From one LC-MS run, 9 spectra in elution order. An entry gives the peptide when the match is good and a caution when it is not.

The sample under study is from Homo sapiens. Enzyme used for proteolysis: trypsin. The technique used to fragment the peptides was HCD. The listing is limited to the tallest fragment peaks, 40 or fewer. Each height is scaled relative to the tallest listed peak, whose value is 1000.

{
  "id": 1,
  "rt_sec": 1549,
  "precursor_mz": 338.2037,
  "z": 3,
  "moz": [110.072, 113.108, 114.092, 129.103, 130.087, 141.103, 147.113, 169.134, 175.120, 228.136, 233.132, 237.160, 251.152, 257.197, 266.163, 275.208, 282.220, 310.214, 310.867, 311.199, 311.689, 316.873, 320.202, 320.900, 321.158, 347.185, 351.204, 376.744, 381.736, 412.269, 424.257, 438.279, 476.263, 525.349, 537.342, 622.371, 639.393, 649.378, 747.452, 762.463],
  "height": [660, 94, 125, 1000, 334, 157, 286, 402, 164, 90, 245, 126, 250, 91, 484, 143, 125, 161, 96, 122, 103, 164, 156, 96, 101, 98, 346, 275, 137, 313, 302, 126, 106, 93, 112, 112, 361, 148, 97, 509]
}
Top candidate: M(+15.99)LLNLHKK
Match confidence: 99%
Competing matches: none in contention
Order not fixed by the main ion series: M1-L2
Labelled peaks: imm. H 110.072, y(1)-H2O 129.103, y(1)-NH3 130.087, y(1) 147.113, a(2) 233.132, y(2)-H2O 257.197, y(2) 275.208, b(3)-CH4SO 310.214, y(5)-NH3^2 311.689, parent-CH4SO^3 316.873, y(5)^2 320.202, y(6)^2 376.744, y(3) 412.269, b(4)-CH4SO 424.257, y(4) 525.349, b(5)-CH4SO 537.342, y(5)-NH3 622.371, y(5) 639.393

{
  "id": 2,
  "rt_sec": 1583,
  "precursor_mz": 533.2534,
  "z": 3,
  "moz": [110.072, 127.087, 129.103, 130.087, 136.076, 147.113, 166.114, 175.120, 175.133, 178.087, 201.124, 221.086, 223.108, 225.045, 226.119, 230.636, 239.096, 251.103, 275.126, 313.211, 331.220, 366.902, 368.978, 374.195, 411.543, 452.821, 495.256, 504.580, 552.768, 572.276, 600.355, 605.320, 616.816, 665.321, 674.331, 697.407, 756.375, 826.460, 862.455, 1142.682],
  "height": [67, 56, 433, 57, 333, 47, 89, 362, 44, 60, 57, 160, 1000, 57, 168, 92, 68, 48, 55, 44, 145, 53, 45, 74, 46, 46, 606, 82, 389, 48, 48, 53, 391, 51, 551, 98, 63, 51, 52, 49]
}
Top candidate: SYN(+0.98)KDLESAEERR
Match confidence: 99%
Competing matches: none in contention
Order not fixed by the main ion series: S1-Y2, L6-E7, S8-E10
Labelled peaks: imm. Y 136.076, y(2)^2 166.114, y(1) 175.120, a(2) 223.108, y(3)^2 230.636, b(2) 251.103, y(2)-H2O 313.211, y(2) 331.220, y(6)^2 374.195, y(8)^2 495.256, y(9)^2 552.768, y(4)-NH3 572.276, y(10)^2 616.816, y(11)-H2O^2 665.321, y(11)^2 674.331

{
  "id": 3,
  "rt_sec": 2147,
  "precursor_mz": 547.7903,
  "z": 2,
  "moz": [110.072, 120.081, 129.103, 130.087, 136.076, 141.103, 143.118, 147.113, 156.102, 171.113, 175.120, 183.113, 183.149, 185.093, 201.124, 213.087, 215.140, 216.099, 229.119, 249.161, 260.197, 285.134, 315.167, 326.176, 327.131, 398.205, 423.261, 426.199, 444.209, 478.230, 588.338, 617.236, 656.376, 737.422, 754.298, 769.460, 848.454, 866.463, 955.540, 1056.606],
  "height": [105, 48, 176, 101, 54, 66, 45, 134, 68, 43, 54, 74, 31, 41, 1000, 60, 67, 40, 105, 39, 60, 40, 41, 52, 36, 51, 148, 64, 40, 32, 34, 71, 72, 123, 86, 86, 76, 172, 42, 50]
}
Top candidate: DIQ(+0.98)TNVYIK
Match confidence: 99%
Competing matches: none in contention
Order not fixed by the main ion series: D1-I2, T4-V6
Labelled peaks: y(1)-H2O 129.103, y(1)-NH3 130.087, imm. Y 136.076, y(1) 147.113, a(2) 201.124, internal-TN 216.099, b(2) 229.119, y(2) 260.197, internal-TNV 315.167, y(3) 423.261, internal-Q(+0.98)TNV 444.209, internal-TNVY 478.230, y(6) 737.422, y(7)-H2O 848.454, y(7) 866.463

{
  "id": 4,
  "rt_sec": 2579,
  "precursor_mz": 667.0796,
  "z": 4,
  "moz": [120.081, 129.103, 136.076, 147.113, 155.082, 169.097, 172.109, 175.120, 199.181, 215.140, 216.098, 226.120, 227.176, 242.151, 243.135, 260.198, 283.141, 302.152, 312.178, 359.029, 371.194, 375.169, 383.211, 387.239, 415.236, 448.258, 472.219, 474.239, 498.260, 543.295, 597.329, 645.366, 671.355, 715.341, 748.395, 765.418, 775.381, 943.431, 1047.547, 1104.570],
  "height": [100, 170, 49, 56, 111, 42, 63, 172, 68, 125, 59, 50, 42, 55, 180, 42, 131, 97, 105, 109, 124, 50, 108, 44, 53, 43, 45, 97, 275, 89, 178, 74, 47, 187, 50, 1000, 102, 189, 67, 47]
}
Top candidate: MKDVPGFLQQSQN(+0.98)SGPGQPAVWHR
Match confidence: 25%
Competing matches: MKDVPGFLQQ(+0.98)SQNSGPGQPAVWHR (confidence 20%); MKDVPGFLQQSQ(+0.98)NSGPGQPAVWHR (confidence 20%); MKDVPGFLQ(+0.98)QSQNSGPGQPAVWHR (confidence 20%)
Labelled peaks, assuming the first: imm. F 120.081, internal-PG 155.082, internal-PA 169.097, y(1) 175.120, internal-QS 216.098, internal-QP 226.120, internal-LQ 242.151, internal-PGQ 283.141, internal-PGF 302.152, y(2) 312.178, b(3) 375.169, y(6)^2 383.211, internal-PGFL 415.236, internal-QQSQ 472.219, b(4) 474.239, y(3) 498.260, internal-PGFLQ 543.295, y(4) 597.329, internal-PGFLQQ 671.355, y(6)-NH3 748.395, y(6) 765.418, b(7) 775.381, y(9) 1047.547, y(10) 1104.570

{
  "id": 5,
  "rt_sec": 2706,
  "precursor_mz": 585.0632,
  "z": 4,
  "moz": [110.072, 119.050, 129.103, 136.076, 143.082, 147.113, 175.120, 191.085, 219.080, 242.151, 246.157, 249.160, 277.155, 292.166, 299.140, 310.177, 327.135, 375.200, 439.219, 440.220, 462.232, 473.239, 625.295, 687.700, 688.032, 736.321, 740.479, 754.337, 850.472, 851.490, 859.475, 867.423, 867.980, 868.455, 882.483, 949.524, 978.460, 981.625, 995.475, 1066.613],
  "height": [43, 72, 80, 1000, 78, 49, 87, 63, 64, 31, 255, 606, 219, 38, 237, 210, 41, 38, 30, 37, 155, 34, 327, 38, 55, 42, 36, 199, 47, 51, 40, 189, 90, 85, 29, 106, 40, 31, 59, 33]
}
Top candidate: YLYYTGRIKAIQLEYSEAR
Match confidence: 99%
Competing matches: none in contention
Order not fixed by the main ion series: Y1-L2, T5-I11
Labelled peaks: imm. Y 136.076, y(1) 175.120, internal-IQ 242.151, y(2) 246.157, a(2) 249.160, b(2) 277.155, internal-YY-CO 299.140, internal-YY 327.135, y(3) 375.200, b(3) 440.220, y(4) 462.232, y(5) 625.295, y(17)^3 687.700, y(17)^3 iso1 688.032, y(6)-H2O 736.321, y(6) 754.337, y(15)-NH3^2 859.475, y(7) 867.423, y(15)^2 867.980, y(8)-NH3 978.460, y(8) 995.475

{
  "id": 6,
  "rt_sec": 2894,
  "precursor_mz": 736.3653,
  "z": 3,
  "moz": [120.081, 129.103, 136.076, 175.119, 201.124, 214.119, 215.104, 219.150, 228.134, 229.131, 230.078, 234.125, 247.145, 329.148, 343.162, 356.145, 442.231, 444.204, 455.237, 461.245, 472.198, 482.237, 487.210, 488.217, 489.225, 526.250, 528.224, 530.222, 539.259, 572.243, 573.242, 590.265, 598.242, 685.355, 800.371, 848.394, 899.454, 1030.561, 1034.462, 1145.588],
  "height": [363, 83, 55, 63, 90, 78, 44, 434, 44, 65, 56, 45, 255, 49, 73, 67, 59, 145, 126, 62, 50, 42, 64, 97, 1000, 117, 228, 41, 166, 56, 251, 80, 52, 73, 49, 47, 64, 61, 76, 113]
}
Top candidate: EKVNVDIIN(+0.98)FGEEEVNTEK
Match confidence: 50%
Competing matches: EKVNVDIINFGEEEVNTEK as its M+1 isotope (confidence 5%)
Labelled peaks, assuming the first: imm. F 120.081, y(1)-H2O 129.103, internal-NVD 329.148, internal-EVN 343.162, internal-NVDI 442.231, y(8)^2 489.225, b(6) 685.355, b(14)-H2O^2 800.371, y(7) 848.394, y(9) 1034.462

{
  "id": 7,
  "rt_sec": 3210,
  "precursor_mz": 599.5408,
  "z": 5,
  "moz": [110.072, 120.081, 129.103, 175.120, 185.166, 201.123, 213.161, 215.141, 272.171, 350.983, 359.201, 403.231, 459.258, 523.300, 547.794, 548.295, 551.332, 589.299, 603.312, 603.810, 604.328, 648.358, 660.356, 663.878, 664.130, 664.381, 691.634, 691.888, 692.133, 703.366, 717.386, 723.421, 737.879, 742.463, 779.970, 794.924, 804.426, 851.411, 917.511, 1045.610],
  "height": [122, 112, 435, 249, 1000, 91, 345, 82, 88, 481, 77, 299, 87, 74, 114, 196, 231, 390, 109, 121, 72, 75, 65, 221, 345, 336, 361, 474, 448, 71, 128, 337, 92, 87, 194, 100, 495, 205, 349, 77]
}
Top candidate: VIEPFSRVQIEHISSLIKLSKADVER
Match confidence: 90%
Competing matches: none in contention
Order not fixed by the main ion series: V1-I2, E3-H12, S14-I17, A22-D23, V24-E25
Labelled peaks: imm. H 110.072, imm. F 120.081, y(1) 175.120, a(2) 185.166, internal-IS 201.123, b(2) 213.161, y(6)^2 359.201, y(3) 403.231, y(8)^2 459.258, y(9)^2 523.300, y(5) 589.299, y(6) 717.386, y(13)^2 723.421, y(14)^2 779.970, y(7) 804.426, y(8) 917.511, y(9) 1045.610

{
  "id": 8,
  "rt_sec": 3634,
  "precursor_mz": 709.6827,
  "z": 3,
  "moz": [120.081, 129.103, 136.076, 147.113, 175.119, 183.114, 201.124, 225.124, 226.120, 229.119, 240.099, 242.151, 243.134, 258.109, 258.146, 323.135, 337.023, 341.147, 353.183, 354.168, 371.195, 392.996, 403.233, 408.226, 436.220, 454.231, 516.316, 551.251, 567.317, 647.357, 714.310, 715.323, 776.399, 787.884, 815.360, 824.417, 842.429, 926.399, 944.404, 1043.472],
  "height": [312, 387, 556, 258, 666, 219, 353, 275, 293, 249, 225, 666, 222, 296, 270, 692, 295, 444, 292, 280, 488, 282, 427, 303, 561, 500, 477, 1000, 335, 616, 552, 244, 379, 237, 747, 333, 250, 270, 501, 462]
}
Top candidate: EAASILQELQVETYGSMEK as its M+1 isotope
Match confidence: 90%
Competing matches: none in contention
Order not fixed by the main ion series: E1-E8, L9-Q10, G15-E18
Labelled peaks: y(1)-H2O 129.103, imm. Y 136.076, y(1) 147.113, y(2)-H2O 258.146, b(4)-H2O 341.147, internal-LQE-H2O 353.183, internal-LQE 371.195, b(5)-H2O 454.231, y(5) 551.251, b(6)-H2O 567.317, y(6) 714.310, y(7) 815.360, b(8)-H2O 824.417, b(8) 842.429, y(8)-H2O 926.399, y(8) 944.404, y(9) 1043.472

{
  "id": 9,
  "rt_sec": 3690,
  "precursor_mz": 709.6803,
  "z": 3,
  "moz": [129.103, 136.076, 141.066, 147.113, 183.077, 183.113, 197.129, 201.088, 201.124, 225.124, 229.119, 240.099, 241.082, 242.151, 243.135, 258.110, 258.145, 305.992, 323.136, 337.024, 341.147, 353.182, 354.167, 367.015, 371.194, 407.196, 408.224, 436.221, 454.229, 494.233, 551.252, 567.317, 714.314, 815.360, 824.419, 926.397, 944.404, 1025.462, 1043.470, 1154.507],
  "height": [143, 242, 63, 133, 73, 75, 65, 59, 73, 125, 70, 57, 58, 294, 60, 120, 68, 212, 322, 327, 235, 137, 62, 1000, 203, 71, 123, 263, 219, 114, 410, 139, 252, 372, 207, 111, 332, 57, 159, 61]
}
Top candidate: EAASILQELQVETYGSMEK as its M+1 isotope
Match confidence: 55%
Competing matches: EAASILQELQ(+0.98)VETYGSMEK (confidence 25%); EAASILQ(+0.98)ELQVETYGSMEK (confidence 10%)
Labelled peaks, assuming the first: y(1)-H2O 129.103, imm. Y 136.076, y(1) 147.113, b(2)-H2O 183.077, internal-SI-H2O 183.113, b(2) 201.088, internal-SI 201.124, internal-EL-H2O 225.124, internal-VE 229.119, internal-QE-H2O 240.099, internal-LQ 242.151, internal-EL 243.135, internal-QE 258.110, y(2)-H2O 258.145, b(4)-H2O 341.147, internal-LQE-H2O 353.182, internal-LQE 371.194, y(3) 407.196, b(5)-H2O 454.229, y(4) 494.233, y(5) 551.252, b(6)-H2O 567.317, y(6) 714.314, y(7) 815.360, b(8)-H2O 824.419, y(8)-H2O 926.397, y(8) 944.404, y(9)-H2O 1025.462, y(9) 1043.470, y(10)-NH3 1154.507